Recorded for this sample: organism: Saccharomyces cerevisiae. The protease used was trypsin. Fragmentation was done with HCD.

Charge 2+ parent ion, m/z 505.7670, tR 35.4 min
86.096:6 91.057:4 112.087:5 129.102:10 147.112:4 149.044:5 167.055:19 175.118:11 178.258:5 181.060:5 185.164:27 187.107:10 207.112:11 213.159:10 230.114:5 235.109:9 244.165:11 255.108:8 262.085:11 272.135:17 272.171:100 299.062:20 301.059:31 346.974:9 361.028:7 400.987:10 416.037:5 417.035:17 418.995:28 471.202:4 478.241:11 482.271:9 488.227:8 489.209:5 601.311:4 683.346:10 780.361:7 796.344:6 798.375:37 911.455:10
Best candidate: VLDSNPHTK (0.99)
Mods: none | Calculated monoisotopic mass: 1009.5193 Da | Share of listed intensity explained: 24% | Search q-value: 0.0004 | Measured neutral mass: 1009.519 Da
Fragment ions: 86.096 imm L/I; 129.102 y(1)-H2O; 147.112 y(1); 185.164 a(2); 213.159 b(2); 482.271 y(4); 683.346 y(6); 780.361 y(7)-H2O; 798.375 y(7); 911.455 y(8)